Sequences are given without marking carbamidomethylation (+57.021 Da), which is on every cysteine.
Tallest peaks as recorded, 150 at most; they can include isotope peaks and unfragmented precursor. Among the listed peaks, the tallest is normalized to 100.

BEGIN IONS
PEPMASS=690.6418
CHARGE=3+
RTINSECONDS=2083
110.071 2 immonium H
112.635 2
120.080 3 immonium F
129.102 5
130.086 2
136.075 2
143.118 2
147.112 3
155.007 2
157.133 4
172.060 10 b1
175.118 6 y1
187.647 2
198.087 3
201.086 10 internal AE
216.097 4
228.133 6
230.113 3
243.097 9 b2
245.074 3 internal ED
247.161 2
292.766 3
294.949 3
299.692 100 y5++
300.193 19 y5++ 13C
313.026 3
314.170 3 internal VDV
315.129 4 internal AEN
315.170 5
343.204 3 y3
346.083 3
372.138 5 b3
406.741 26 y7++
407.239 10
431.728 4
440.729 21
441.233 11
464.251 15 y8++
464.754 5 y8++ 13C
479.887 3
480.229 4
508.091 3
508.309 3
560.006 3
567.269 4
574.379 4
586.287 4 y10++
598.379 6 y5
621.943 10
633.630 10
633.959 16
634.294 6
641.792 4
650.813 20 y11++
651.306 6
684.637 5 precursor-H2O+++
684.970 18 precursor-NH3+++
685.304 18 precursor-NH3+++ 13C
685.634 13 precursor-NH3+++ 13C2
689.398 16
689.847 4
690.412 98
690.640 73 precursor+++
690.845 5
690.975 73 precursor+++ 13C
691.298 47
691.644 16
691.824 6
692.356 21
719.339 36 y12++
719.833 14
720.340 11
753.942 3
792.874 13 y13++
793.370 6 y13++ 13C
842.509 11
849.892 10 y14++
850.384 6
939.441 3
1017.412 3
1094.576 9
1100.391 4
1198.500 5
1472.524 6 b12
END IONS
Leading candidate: [Acetyl]-EAENFHEEDDVDVRPAR, 99%
Mods: acetylation on the N-terminus | Formula: C86H128N26O34 | Calculated mass: 2068.9086 Da | Matched intensity: 53% | Cleavages seen: 12 of 16 | From protein: Nexilin (NEXN, Q0ZGT2) | Protein's organism: Homo sapiens | Precursor neutral mass: 2068.904 Da | Stretches of unproven order: E8-D9, V11-D12, V13-R14, P15-A16

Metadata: The sample is from Homo sapiens. Cleaved with trypsin. Fragmented by HCD.